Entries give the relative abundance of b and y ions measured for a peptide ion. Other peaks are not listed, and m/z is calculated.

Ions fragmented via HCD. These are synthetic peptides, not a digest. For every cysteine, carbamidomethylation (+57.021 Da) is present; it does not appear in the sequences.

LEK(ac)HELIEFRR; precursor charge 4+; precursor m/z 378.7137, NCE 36
166.114 = 20 [y2 2+], 175.119 = 959 [y1], 239.648 = 999 [y3 2+], 243.134 = 230 [b2],
275.653 = 20 [b4 2+], 304.169 = 160 [y4 2+], 331.220 = 30 [y2], 360.711 = 280 [y5 2+],
367.205 = 430 [y8 3+], 413.239 = 30 [b3], 417.253 = 589 [y6 2+], 423.907 = 80 [y9 3+],
478.288 = 130 [y3], 481.775 = 879 [y7 2+], 550.298 = 709 [b4], 591.314 = 100 [b9 2+],
607.331 = 140 [y4], 635.357 = 30 [y9 2+], 679.341 = 40 [b5], 720.415 = 80 [y5],
792.425 = 20 [b6], 833.499 = 80 [y6], 962.542 = 50 [y7]

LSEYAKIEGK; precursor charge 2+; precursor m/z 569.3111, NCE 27
147.113 = 60 [y1], 201.123 = 559 [b2], 204.134 = 400 [y2], 330.166 = 120 [b3],
333.177 = 100 [y3], 404.732 = 90 [y7 2+], 446.261 = 130 [y4], 469.253 = 390 [y8 2+],
493.229 = 40 [b4], 512.769 = 999 [y9 2+], 564.266 = 30 [b5], 574.356 = 180 [y5],
645.393 = 320 [y6], 692.361 = 50 [b6], 805.445 = 90 [b7], 808.456 = 480 [y7],
934.488 = 230 [b8], 937.499 = 440 [y8], 991.509 = 40 [b9], 1024.531 = 330 [y9]

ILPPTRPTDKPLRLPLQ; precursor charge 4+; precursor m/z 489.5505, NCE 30
147.076 = 110 [y1], 227.175 = 140 [b2], 357.213 = 10 [y3], 418.771 = 60 [y7 2+],
482.819 = 20 [y8 2+], 495.968 = 20 [b13 3+], 544.658 = 100 [y14 3+], 577.009 = 999 [y15 3+],
614.703 = 20 [y16 3+], 739.482 = 10 [y6], 743.449 = 50 [b13 2+], 767.957 = 20 [y13 2+],
816.483 = 330 [y14 2+], 836.535 = 80 [y7], 964.630 = 30 [y8]

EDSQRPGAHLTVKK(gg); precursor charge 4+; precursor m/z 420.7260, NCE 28
245.077 = 40 [b2], 261.156 = 20 [y1], 351.729 = 40 [y5 2+], 355.545 = 100 [y9 3+],
389.251 = 250 [y2], 407.579 = 480 [y10 3+], 420.259 = 140 [y6 2+], 450.265 = 320 [y11 3+],
455.777 = 50 [y7 2+], 479.276 = 999 [y12 3+], 484.288 = 110 [y8 2+], 488.319 = 210 [y3],
489.723 = 30 [b9 2+], 517.618 = 559 [y13 3+], 532.814 = 809 [y9 2+], 589.367 = 539 [y4],
610.865 = 20 [y10 2+], 646.323 = 20 [b12 2+], 674.894 = 10 [y11 2+], 702.451 = 230 [y5],
713.321 = 10 [b6], 839.510 = 20 [y6], 841.380 = 20 [b8], 967.568 = 10 [y8]

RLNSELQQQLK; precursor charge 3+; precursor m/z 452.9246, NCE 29
147.113 = 360 [y1], 260.197 = 110 [y2], 384.235 = 200 [b3], 471.267 = 390 [b4],
516.314 = 180 [y4], 600.310 = 999 [b5], 644.373 = 400 [y5], 713.394 = 180 [b6],
757.457 = 280 [y6]

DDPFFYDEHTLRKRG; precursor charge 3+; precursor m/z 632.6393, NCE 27
231.061 = 101 [b2], 328.114 = 87 [b3], 434.267 = 58 [y7 2+], 475.182 = 43 [b4],
498.789 = 174 [y8 2+], 622.251 = 29 [b5], 637.834 = 507 [y10 2+], 711.368 = 999 [y11 2+],
784.902 = 579 [y12 2+], 833.428 = 434 [y13 2+]

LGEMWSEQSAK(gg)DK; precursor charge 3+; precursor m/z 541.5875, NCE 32
147.113 = 100 [y1], 171.113 = 260 [b2], 262.140 = 200 [y2], 288.161 = 20 [y4 2+],
300.155 = 380 [b3], 331.677 = 30 [y5 2+], 395.706 = 20 [y6 2+], 431.196 = 140 [b4],
460.228 = 10 [y7 2+], 503.744 = 20 [y8 2+], 504.278 = 450 [y3], 575.315 = 460 [y4],
596.783 = 110 [y9 2+], 617.275 = 120 [b5], 662.347 = 999 [y5], 704.307 = 70 [b6],
726.825 = 20 [y11 2+], 790.405 = 300 [y6], 833.350 = 50 [b7], 919.448 = 170 [y7],
961.408 = 20 [b8], 1006.480 = 400 [y8], 1192.559 = 80 [y9], 1323.600 = 20 [y10]

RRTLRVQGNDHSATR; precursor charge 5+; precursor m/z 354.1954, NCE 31
157.108 = 30 [b2 2+], 175.119 = 200 [y1], 228.486 = 10 [b5 3+], 264.174 = 30 [b4 2+],
276.167 = 160 [y2], 286.151 = 50 [y5 2+], 313.210 = 10 [b2], 347.204 = 410 [y3],
361.216 = 170 [b9 3+], 391.759 = 70 [b6 2+], 399.558 = 999 [b10 3+], 400.686 = 10 [y7 2+],
434.236 = 599 [y4], 445.245 = 20 [b11 3+], 484.299 = 30 [b8 2+], 527.341 = 10 [b4],
541.320 = 80 [b9 2+], 571.295 = 20 [y5], 598.834 = 50 [b10 2+]

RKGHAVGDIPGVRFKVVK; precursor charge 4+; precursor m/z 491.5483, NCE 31
147.113 = 440 [y1], 240.146 = 539 [b4 2+], 246.181 = 240 [y2], 275.664 = 999 [b5 2+],
285.203 = 10 [b2], 325.198 = 779 [b6 2+], 342.225 = 20 [b3], 343.890 = 10 [y9 3+],
345.250 = 40 [y3], 353.709 = 70 [b7 2+], 411.222 = 769 [b8 2+], 467.764 = 440 [b9 2+],
471.957 = 20 [y13 3+], 479.284 = 300 [b4], 515.332 = 360 [y9 2+], 540.314 = 80 [b15 3+],
541.323 = 30 [y15 3+], 544.802 = 20 [b11 2+], 550.321 = 110 [b5], 571.874 = 400 [y10 2+],
573.337 = 130 [b16 3+], 606.360 = 100 [b17 3+], 629.388 = 60 [y11 2+], 649.389 = 80 [b6],
657.898 = 659 [y12 2+], 672.386 = 10 [b13 2+], 707.432 = 270 [y13 2+], 742.951 = 70 [y14 2+],
809.968 = 100 [b15 2+], 821.438 = 110 [b8], 859.502 = 50 [b16 2+], 932.604 = 20 [y8],
934.522 = 50 [b9], 1029.657 = 110 [y9]

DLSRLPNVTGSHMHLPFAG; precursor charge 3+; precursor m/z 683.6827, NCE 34
147.076 = 90 [y2], 229.118 = 90 [b2], 294.145 = 60 [y3], 391.198 = 250 [y4],
398.719 = 30 [b7 2+], 448.253 = 50 [b8 2+], 455.224 = 20 [y8 2+], 472.251 = 50 [b4],
498.777 = 40 [b9 2+], 504.282 = 50 [y5], 585.336 = 120 [b5], 639.333 = 250 [b12 2+],
704.854 = 270 [b13 2+], 772.381 = 30 [y7], 773.383 = 999 [b14 2+], 796.431 = 280 [b7],
829.925 = 440 [b15 2+], 895.500 = 120 [b8], 910.965 = 20 [y17 2+], 951.986 = 30 [b17 2+],
996.547 = 30 [b9], 1140.601 = 90 [b11], 1277.660 = 30 [b12], 1408.700 = 50 [b13]

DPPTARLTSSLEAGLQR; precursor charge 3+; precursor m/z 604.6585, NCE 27
175.119 = 100 [y1], 213.087 = 140 [b2], 303.178 = 110 [y2], 310.140 = 30 [b3],
393.727 = 20 [y7 2+], 416.262 = 170 [y3], 426.732 = 20 [b8 2+], 473.283 = 140 [y4],
482.225 = 20 [b5], 513.764 = 20 [b10 2+], 531.283 = 10 [y10 2+], 544.320 = 160 [y5],
570.306 = 40 [b11 2+], 634.828 = 70 [b12 2+], 665.875 = 20 [y12 2+], 670.346 = 40 [b13 2+],
673.363 = 170 [y6], 698.857 = 10 [b14 2+], 701.394 = 30 [y13 2+], 751.410 = 20 [b7],
751.918 = 70 [y14 2+], 786.447 = 280 [y7], 800.444 = 999 [y15 2+], 873.479 = 30 [y8],
939.489 = 20 [b9], 960.511 = 20 [y9], 1026.521 = 30 [b10], 1061.559 = 10 [y10],
1139.605 = 10 [b11]

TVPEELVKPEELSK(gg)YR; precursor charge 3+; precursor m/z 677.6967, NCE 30
175.119 = 23 [y1], 201.123 = 227 [b2], 338.182 = 45 [y2], 568.291 = 363 [y8 2+],
580.320 = 45 [y3], 632.338 = 204 [y9 2+], 667.352 = 182 [y4], 669.345 = 23 [b6],
681.872 = 114 [y10 2+], 682.869 = 23 [b12 2+], 738.414 = 136 [y11 2+], 780.436 = 45 [y5],
802.936 = 590 [y12 2+], 867.457 = 363 [y13 2+], 909.479 = 68 [y6], 915.983 = 999 [y14 2+],
1038.521 = 45 [y7], 1135.574 = 477 [y8], 1263.669 = 91 [y9], 1362.738 = 23 [y10]

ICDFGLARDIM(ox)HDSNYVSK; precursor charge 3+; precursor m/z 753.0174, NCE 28
147.113 = 67 [y1], 234.145 = 200 [y2], 274.122 = 333 [b2], 389.149 = 200 [b3],
475.222 = 67 [y8 2+], 593.239 = 133 [b5], 605.282 = 67 [y10 2+], 697.352 = 133 [y6],
776.365 = 200 [y13 2+], 780.850 = 67 [b13 2+], 812.378 = 133 [y7], 861.417 = 400 [y15 2+],
934.952 = 333 [y16 2+], 949.437 = 200 [y8], 962.919 = 133 [b16 2+], 992.465 = 999 [y17 2+],
1012.454 = 67 [b17 2+], 1048.488 = 133 [b9], 1072.480 = 400 [y18 2+]